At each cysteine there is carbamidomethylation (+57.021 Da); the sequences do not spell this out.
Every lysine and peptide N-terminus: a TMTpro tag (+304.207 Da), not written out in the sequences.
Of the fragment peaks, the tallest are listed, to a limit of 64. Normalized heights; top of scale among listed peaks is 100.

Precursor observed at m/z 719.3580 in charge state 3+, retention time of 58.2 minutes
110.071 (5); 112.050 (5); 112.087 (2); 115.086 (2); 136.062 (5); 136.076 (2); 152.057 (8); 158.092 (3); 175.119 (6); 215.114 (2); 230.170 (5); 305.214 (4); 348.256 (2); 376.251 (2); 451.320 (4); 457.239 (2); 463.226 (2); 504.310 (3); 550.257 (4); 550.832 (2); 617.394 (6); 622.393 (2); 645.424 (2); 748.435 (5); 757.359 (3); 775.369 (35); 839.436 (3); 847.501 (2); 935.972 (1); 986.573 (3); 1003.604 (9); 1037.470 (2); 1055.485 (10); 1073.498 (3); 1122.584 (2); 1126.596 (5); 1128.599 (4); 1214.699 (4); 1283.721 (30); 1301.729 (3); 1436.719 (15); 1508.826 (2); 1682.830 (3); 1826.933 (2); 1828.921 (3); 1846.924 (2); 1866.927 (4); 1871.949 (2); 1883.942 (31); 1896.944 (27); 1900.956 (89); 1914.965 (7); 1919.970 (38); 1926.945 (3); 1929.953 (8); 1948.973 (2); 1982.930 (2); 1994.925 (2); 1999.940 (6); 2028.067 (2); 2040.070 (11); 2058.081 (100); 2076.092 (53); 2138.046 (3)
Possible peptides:
1) AGALMVRPNS[+79.9663]PQSSGSGR [99%]
Elemental formula: C79[13C]7H148N27[15N]2O31PS | Theoretical neutral mass: 2155.0530 Da | Taxon: Rattus norvegicus
Ions assigned: 775.37 [y8], 1283.72 [b10-98], 1055.49 [y11-98], 1003.60 [b7], 617.39 [b4], 175.12 [y1], 748.44 [b5], 305.21 [tag ion], 1214.70 [b9], 550.26 [y6], 1682.83 [y17-98], 757.36 [y8-18], 504.31 [b3], 158.09 [y1-17], 986.57 [b7-17], 376.25 [b1], 1508.83 [b12-98], 348.26 [a1], 112.09 [imm(R-17)], 847.50 [b6], 550.83 [b8(2+)], 463.23 [y5], 215.11 [y2-17]

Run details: Source species: Rattus norvegicus. The sample: material: hippocampus; time: young adult (8 weeks old at start); extract: phosphopeptide enrichment; tmt mix: ethanol gavage and water gavage rats; fraction: 10. Cleaved with trypsin. The experiment used Q Exactive HF as its mass spectrometer.